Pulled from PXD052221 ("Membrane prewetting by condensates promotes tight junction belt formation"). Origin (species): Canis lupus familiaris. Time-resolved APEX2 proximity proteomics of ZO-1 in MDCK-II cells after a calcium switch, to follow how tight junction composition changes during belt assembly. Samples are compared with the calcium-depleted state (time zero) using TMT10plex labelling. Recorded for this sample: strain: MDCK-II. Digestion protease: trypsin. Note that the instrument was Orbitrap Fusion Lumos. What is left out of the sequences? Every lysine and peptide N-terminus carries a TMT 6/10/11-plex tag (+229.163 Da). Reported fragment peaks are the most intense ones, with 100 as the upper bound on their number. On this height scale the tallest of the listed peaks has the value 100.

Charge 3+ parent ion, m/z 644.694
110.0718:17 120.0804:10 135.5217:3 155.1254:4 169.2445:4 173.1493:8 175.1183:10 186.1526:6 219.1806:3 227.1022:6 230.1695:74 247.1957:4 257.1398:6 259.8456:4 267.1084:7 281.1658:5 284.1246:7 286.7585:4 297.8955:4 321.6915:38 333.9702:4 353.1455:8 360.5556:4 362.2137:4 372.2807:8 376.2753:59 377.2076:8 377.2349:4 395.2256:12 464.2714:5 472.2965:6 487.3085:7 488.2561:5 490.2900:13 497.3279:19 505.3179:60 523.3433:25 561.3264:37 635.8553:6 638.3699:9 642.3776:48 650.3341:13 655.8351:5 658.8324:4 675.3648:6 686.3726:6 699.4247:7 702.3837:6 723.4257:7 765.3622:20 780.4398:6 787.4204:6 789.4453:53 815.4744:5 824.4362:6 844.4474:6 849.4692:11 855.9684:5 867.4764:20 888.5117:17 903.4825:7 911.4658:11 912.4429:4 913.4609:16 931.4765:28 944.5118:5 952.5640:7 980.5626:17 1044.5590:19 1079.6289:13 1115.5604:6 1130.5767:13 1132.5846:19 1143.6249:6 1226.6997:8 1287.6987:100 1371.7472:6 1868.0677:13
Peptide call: M[Oxidation]IAPEGSLVFHEK (near certain, 99%)
Formula: C82[13C]8H144N18[15N]2O24S; Calculated mass: 1931.0592 Da; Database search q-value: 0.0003; Protein match: Phosphatidylinositol transfer protein beta isoform (PITPNB, A0A8C0PHI4); Residues the ladder does not order: P4-E5
Matched peaks: immonium H at 110.0718 | immonium F at 120.0804 | internal PE at 227.1022 | whole tag at 230.1695 | internal HE at 267.1084 | internal PEG at 284.1246 | y3++ at 321.6915 | y1 at 376.2753 | b1 at 377.2076 | y4++ at 395.2256 | y2-H2O at 487.3085 | b2 at 490.2900 | b3-CH4SO at 497.3279 | y2 at 505.3179 | b3 at 561.3264 | y3 at 642.3776 | y10++ at 686.3726 | b5-CH4SO at 723.4257 | b6-CH4SO at 780.4398 | b5 at 787.4204 | y4 at 789.4453 | b6 at 844.4474 | b7-CH4SO at 867.4764 | y5 at 888.5117 | a7 at 903.4825 | b7-H2O at 913.4609 | b7 at 931.4765 | b8-CH4SO at 980.5626 | b8 at 1044.5590 | b9-CH4SO at 1079.6289 | b9 at 1143.6249 | b10-CH4SO at 1226.6997 | y10 at 1371.7472